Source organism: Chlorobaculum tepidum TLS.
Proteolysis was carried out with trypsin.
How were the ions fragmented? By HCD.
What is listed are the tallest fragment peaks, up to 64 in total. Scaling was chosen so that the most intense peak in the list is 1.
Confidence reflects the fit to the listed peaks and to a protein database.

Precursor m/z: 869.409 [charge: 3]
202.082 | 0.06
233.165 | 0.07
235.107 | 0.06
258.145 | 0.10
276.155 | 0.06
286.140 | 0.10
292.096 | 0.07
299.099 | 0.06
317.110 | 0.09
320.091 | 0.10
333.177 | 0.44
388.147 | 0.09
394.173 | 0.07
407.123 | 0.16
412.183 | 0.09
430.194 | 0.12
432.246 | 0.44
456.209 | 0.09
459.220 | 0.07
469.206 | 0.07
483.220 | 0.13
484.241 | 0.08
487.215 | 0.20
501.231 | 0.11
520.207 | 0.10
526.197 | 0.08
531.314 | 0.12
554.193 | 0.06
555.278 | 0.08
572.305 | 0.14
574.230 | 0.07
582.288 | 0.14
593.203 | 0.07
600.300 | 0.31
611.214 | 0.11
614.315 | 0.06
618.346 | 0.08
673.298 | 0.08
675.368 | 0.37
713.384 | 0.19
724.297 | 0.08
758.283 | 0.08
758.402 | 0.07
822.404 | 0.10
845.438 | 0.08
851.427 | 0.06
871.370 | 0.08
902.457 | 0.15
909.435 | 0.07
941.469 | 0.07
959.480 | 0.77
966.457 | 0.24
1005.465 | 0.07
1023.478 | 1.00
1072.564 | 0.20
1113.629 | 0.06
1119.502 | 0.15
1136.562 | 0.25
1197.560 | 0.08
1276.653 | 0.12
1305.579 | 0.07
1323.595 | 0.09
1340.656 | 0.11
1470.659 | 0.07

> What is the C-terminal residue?
That is lysine (K).

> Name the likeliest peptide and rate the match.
{"LGGSDAVISGM[Oxidation]DFGFIGGSM[Oxidation]GSVVGEK": "99%"}

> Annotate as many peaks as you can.
m/z 276.16: y2
m/z 333.18: y3
m/z 432.25: y4
m/z 531.31: y5
m/z 618.35: y6
m/z 675.37: y7
m/z 822.40: y8
m/z 909.44: y9
m/z 966.46: y10
m/z 1023.48: y11
m/z 1136.56: y12
m/z 1340.66: y14
m/z 430.19: b5
m/z 501.23: b6
m/z 600.30: b7
m/z 713.38: b8
m/z 1119.50: b12
m/z 1323.60: b14
m/z 1470.66: b15
m/z 258.15: y2-H2O
m/z 758.40: y8-CH4SO
m/z 845.44: y9-CH4SO
m/z 902.46: y10-CH4SO
m/z 959.48: y11-CH4SO
m/z 1005.47: y11-H2O
m/z 1072.56: y12-CH4SO
m/z 1276.65: y14-CH4SO
m/z 412.18: b5-H2O
m/z 483.22: b6-H2O
m/z 582.29: b7-H2O
m/z 1305.58: b14-H2O
m/z 572.31: a7
m/z 202.08: internal GGS
m/z 286.14: internal DAV
m/z 292.10: internal SGM[Oxidation]
m/z 317.11: internal GGSD
m/z 320.09: internal GM[Oxidation]D
m/z 407.12: internal SGM[Oxidation]D

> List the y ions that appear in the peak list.
y2, y3, y4, y5, y6, y7, y8, y9, y10, y11, y12 and y14.

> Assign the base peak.
You are looking at y11 at m/z 1023.478, which corresponds to the last 11 residues (GGSMGSVVGEK), charge 1+.

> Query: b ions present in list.
b5, b6, b7, b8, b12, b14 and b15.